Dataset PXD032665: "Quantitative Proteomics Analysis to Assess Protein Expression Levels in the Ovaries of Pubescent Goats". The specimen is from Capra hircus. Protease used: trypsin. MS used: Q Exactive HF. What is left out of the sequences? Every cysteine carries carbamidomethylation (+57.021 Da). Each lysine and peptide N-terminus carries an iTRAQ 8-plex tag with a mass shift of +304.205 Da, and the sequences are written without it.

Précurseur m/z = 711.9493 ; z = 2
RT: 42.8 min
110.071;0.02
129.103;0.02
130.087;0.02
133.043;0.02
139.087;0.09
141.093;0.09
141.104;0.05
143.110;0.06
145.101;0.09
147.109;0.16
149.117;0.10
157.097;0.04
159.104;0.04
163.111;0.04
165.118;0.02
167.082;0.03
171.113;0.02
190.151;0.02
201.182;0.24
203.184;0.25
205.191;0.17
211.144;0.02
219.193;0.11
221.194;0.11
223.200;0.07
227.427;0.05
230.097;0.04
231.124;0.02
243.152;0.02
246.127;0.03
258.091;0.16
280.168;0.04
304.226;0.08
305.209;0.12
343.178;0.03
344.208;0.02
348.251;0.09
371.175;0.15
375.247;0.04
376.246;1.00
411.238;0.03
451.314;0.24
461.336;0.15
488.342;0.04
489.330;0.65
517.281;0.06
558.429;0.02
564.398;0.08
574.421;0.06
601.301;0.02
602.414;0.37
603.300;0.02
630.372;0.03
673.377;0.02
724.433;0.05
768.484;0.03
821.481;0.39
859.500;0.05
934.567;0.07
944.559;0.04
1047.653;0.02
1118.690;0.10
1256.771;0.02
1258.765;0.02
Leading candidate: AIIPCIK
Confidence: 0.50
Runners-up: AILPCIK, 0.50
Precursor neutral mass: 1421.884 Da
Labelled peaks (first sequence): 133.043 imm(C(cam)), 211.144 int(IP), 258.091 int(PC), 305.209 whole tag, 348.251 a1, 371.175 int(IPC), 376.246 b1, 411.238 y4^2, 451.314 y1, 461.336 a2, 489.330 b2, 564.398 y2, 574.421 a3, 602.414 b3, 724.433 y3, 821.481 y4, 859.500 b5, 934.567 y5, 1047.653 y6